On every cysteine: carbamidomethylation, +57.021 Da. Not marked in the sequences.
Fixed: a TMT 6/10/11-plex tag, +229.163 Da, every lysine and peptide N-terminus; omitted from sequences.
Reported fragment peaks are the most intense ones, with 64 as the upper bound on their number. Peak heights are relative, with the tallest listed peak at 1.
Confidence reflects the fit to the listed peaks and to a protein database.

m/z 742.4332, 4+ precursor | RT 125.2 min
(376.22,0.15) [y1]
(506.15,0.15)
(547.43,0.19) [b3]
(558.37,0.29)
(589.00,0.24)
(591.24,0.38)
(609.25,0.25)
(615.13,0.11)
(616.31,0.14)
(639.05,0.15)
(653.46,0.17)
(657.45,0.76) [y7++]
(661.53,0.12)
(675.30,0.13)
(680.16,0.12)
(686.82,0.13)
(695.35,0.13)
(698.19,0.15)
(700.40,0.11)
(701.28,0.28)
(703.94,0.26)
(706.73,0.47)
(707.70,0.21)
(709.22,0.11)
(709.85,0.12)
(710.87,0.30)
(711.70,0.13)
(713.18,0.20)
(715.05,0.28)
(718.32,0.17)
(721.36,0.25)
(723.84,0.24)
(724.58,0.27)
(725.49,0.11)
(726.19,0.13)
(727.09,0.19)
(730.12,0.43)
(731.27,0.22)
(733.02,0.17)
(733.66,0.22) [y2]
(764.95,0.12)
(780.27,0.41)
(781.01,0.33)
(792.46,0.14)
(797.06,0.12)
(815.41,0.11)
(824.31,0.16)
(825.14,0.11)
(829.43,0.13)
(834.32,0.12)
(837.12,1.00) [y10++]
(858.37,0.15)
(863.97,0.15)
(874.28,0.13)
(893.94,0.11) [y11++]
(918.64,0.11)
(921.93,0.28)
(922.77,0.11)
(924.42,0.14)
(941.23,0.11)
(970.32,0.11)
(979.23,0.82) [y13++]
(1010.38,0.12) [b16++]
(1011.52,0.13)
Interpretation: AVFYNSVNGIIFVHDLTNKK, 99%
Mods: only the fixed ones | Formula: C130[13C]12H223N30[15N]3O35 | Calculated mass: 2965.6998 Da | Precursor mass error: +1.3 ppm | Bonds covered: 8 of 19 | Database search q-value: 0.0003 | Source protein: Rab-like protein 3 (RABL3, Q5HYI8) | Residues: 82-101 | Protein's organism: Homo sapiens | Measured neutral mass: 2965.704 Da

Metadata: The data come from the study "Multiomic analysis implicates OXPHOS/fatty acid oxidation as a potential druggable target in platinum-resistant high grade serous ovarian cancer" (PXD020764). The sample under study is from Homo sapiens. Sample details: material: cells; health: high grade serous ovarian cancer; extract: acetyl-lysine peptide enrichment (acetylome); multiplexed conditions: cell line pairs (platinum-sensitive and resistant), carboplatin 8 h, 24 h or vehicle, plus bridge channel. Proteins were proteolysed with trypsin. Instrument: Orbitrap Fusion, CID. The fragment scans are low resolution (about ±0.5 m/z).